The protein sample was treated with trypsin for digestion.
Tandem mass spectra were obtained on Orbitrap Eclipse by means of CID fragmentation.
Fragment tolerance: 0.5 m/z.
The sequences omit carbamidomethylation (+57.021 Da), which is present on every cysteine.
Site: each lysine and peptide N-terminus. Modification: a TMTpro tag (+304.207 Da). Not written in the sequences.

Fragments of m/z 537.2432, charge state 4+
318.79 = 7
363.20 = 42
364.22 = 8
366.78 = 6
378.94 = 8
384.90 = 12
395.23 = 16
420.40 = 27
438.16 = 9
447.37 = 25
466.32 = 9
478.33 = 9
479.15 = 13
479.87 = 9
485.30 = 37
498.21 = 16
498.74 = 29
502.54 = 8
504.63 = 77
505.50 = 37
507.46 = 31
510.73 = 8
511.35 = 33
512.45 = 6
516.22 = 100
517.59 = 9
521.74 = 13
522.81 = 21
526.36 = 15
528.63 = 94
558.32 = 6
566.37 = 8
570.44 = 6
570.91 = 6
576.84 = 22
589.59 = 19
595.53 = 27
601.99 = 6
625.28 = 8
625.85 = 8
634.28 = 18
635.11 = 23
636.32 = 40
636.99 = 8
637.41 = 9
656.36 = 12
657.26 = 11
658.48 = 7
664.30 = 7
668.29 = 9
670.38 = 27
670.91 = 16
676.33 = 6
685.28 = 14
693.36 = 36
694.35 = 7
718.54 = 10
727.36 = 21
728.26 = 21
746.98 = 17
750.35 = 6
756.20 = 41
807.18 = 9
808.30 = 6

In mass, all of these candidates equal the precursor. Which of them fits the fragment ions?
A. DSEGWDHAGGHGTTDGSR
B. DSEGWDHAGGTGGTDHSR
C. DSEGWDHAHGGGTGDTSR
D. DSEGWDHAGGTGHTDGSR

Best fit: C
Ion matches (b and y): 15 for A, 14 for B, 22 for C and 15 for D.

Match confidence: 0.99
Marked peaks:
ion	m/z
y15+++ or b12+++	504.63
y3	363.20
b12++ or y15++	756.20
y6 or b3	636.32
y14+++ or b11+++	485.30
y7 or b4	693.36
b9++	670.38
y12++	576.84
y14++ or b11++	727.36
y13++	634.28
b12-H2O++ or y15-H2O++	746.98
b11-H2O++ or y14-H2O++	718.54
y4	478.33
y3 iso1	364.22
b7++	566.37
y8	750.35
b8++	601.99